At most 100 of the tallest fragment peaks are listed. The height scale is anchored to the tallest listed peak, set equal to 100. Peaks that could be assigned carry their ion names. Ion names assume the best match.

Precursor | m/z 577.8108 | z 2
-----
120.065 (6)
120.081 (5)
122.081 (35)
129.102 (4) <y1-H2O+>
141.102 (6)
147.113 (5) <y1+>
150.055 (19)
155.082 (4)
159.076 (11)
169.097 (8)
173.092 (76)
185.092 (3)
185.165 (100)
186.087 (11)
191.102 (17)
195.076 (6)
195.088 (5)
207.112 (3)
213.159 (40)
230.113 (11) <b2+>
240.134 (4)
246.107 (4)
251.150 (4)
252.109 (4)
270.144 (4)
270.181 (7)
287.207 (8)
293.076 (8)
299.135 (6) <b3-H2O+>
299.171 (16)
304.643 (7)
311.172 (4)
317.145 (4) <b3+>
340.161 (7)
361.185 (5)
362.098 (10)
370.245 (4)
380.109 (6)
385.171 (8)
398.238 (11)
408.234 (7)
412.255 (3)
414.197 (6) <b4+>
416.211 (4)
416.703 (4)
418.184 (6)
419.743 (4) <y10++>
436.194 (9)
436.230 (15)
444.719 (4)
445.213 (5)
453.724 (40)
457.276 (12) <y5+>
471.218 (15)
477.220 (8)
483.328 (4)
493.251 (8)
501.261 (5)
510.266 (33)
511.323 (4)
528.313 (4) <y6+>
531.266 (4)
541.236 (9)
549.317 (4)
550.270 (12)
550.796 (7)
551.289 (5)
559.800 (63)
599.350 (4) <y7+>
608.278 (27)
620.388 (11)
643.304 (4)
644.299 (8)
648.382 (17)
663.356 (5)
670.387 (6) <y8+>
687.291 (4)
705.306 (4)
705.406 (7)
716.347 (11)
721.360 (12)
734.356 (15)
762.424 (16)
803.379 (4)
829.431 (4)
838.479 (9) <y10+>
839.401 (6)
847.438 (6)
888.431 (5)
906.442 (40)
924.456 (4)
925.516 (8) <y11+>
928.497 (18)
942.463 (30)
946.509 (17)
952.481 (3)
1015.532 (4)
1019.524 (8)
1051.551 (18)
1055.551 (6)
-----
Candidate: TQSPAAAAPAAAK
Conf.: 85%
Also possible: n/a
Modified residues: none; Precursor neutral mass: 1153.607 Da; Termini: one end was not made by the enzyme; Residues whose order the peaks leave open: T1-Q2, P9-A12

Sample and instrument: The sample was obtained from Marchantia polymorpha. Digest: trypsin. The spectra come from Orbitrap Exploris 480, and fragmentation was by HCD.